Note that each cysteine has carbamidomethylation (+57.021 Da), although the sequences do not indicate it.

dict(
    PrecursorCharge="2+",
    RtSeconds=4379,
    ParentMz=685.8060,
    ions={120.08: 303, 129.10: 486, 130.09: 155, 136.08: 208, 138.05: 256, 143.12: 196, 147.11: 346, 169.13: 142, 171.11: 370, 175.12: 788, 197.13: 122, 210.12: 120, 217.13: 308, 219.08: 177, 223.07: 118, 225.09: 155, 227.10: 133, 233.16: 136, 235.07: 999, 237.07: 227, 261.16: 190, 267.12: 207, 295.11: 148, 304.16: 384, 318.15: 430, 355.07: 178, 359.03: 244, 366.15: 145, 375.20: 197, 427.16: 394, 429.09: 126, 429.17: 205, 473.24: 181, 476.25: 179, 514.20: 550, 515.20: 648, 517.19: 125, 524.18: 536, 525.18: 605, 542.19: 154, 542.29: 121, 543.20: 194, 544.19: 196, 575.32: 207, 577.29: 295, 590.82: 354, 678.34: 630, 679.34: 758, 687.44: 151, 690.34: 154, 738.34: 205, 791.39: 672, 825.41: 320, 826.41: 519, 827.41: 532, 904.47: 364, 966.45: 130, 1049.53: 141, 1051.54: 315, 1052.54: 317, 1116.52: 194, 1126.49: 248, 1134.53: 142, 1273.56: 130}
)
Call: PFCEVYVGDER [strong]
PTMs: only the fixed ones; Formula: C60H87N15O20S; Mass error: +0.1 ppm; Bonds covered: 6 of 10; Protein: Cyclin-G-associated kinase (GAK, O14976); Residues: 597-607; Protein's organism: Homo sapiens; Order not fixed by the main ion series: E4-V5, Y6-D9
Marked peaks:
mz,ion
175.12,y(1)
304.16,y(2)
738.34,y(6)
966.45,y(8)
1126.49,y(9)
1273.56,y(10)
217.13,a(2)
120.08,imm. F
136.08,imm. Y

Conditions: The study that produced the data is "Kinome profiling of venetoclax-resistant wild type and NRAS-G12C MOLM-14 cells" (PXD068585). The biological source of the sample is Homo sapiens. Recorded for this sample: strain: MOLM-14; material: cells; genotype: NRAS G12C; extract: multiplexed kinase inhibitor bead enrichment. Digest: trypsin. MS2 spectra: HCD, acquired on Q Exactive HF.